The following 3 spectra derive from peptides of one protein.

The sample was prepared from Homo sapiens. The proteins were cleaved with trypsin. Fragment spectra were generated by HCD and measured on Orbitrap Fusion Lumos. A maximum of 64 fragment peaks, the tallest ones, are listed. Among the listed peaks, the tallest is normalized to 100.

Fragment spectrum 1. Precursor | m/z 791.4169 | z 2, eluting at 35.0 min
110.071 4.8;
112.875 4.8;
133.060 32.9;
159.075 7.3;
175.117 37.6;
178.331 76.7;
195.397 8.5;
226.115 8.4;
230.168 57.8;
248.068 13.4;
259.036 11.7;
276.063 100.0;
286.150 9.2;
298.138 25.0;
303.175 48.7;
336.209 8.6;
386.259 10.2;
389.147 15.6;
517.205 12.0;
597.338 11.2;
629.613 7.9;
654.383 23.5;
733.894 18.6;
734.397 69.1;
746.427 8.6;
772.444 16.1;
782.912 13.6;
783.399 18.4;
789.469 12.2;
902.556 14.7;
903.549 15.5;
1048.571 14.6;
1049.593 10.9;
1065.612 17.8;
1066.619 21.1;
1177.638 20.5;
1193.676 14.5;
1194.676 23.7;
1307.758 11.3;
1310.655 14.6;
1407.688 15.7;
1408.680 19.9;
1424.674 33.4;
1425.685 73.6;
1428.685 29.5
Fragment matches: y1 +R (175.117), y2 +Q (303.175), y4 +K(tmt)E (789.469), y5 +I (902.556), y6 +Y (1065.612), y7 +Q (1193.676), y7²⁺ (597.338), y9²⁺ +C(cam)I (733.894), b2 +DC(cam) (276.063), b3 +I (389.147), b4 +Q (517.205), b9 (1407.688), y2-NH3 (286.150), y4-NH3 (772.444), y6-NH3 (1048.571), a2 (248.068), whole tag (230.168), y6+i (1066.619), b9+i (1408.680)
Sequences that fit:
1. DC(cam)IQYIK(tmt)EQR, 99%

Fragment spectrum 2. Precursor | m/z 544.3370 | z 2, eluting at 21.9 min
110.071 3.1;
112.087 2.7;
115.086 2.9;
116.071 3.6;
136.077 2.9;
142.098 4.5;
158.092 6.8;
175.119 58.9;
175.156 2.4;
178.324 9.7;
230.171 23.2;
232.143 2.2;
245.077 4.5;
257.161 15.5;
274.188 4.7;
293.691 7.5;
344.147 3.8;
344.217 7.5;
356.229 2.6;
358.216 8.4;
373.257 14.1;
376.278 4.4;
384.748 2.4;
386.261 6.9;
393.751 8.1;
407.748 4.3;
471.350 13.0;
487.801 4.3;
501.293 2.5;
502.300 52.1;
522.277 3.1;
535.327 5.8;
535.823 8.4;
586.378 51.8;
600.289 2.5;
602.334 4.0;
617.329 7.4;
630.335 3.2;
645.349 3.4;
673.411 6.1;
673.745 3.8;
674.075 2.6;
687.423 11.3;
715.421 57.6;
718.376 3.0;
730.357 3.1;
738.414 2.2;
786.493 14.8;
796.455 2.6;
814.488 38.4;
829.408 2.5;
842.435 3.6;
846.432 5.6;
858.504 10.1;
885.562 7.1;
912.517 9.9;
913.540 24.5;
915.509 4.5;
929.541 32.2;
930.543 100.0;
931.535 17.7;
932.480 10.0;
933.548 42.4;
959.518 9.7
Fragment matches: y1 +R (175.119), y2 +V (274.188), y3 +V (373.257), y4 +E (502.300), y5 +D (617.329), y6²⁺ +K(tmt) (487.801), b2 +LK(tmt) (471.350), b3 +D (586.378), b4 +E (715.421), b4²⁺ (358.216), b5 +V (814.488), b5²⁺ (407.748), y1-NH3 (158.092), y2-NH3 (257.161), y3-NH3 (356.229), a4 (687.423), a5 (786.493), precursor-NH3²⁺ (535.823), DE internal (245.077), DEV internal (344.147), K(tmt)DE internal (602.334), Imm-R-NH3 (112.087), whole tag (230.171)
Sequences that fit:
1. LK(tmt)DEVVR, 99%

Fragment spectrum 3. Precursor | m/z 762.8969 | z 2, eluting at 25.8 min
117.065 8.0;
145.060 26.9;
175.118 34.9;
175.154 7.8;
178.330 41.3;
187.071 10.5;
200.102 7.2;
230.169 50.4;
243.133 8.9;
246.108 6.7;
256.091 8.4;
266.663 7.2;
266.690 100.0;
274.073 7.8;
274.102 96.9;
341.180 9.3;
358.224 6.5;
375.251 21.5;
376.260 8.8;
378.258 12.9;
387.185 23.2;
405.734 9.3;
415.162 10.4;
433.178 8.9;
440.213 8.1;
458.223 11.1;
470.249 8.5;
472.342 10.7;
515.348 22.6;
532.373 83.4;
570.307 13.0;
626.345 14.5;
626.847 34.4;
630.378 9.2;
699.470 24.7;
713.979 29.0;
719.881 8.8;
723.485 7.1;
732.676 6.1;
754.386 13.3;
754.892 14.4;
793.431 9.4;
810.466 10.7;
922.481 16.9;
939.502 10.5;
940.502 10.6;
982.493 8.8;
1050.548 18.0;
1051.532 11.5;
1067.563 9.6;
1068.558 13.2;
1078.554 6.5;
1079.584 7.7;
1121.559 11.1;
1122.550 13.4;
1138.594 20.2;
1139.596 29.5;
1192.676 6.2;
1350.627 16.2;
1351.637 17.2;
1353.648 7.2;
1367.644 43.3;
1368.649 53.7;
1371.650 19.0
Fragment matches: y1 +R (175.118), y2 +K(tmt) (532.373), y4 +YD (810.466), y5 +E (939.502), y6 +Q (1067.563), y7 +A (1138.594), y8²⁺ +L (626.345), b2 +SG (145.060), b3 +E (274.102), b4 +L (387.185), b5 +A (458.223), y2-NH3 (515.348), y3-NH3 (630.378), y4-NH3 (793.431), y5-NH3 (922.481), b3-H2O (256.091), b5-H2O (440.213), a2 (117.065), a3 (246.108), precursor-NH3²⁺ (754.386), whole tag (230.169), precursor-NH3²⁺+i (754.892), y5+i (940.502)
Sequences that fit:
1. SGELAQEYDK(tmt)R, 99%

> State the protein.
Structural maintenance of chromosomes protein 1A (SMC1A, Q14683).

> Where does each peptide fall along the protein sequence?
SGELAQEYDKR (161-171), LKDEVVR (212-218), DCIQYIKEQR (555-564).

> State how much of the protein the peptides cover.
Sequence coverage: 28/1233 residues, 2%.